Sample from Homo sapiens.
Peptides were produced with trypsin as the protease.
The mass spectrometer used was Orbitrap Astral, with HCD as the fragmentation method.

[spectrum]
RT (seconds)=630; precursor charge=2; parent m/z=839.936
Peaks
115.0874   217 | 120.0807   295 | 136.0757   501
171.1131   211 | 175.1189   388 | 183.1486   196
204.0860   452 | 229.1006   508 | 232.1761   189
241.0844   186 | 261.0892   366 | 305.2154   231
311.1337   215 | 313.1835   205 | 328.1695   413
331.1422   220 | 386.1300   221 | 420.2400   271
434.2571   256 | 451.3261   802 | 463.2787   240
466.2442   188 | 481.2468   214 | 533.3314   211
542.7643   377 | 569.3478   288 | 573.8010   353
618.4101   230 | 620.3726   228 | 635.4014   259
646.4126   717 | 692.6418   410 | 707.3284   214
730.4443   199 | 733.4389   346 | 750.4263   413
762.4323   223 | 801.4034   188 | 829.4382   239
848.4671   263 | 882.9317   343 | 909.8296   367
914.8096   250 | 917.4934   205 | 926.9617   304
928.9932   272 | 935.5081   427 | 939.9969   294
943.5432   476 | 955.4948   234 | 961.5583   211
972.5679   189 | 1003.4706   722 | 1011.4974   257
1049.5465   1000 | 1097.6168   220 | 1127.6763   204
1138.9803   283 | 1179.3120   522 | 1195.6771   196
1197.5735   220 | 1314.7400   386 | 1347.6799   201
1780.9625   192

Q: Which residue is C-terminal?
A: Asparagine, i.e. N.

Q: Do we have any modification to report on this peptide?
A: Yes. On the peptide: a TMTpro tag on the N-terminus.

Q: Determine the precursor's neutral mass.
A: First m/z − 1.00728, then × 2: 1677.857 Da.

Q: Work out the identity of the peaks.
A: 420.2400: b1, 533.3314: b2, 646.4126: b3, 733.4389: b4, 848.4671: b5, 935.5081: b6, 1049.5465: b7, 917.4934: b6-H2O, 618.4101: a3, 305.2154: tag ion

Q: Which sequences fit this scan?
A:
1) (+304.21)-DLISDSNPMVVAN	0.99

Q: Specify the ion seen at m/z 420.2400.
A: m/z 420.2400: b1, the first residue (D), charge 1+.

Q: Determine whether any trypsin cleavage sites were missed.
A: No site was missed.

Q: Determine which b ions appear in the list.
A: b1, b2, b3, b4, b5, b6 and b7.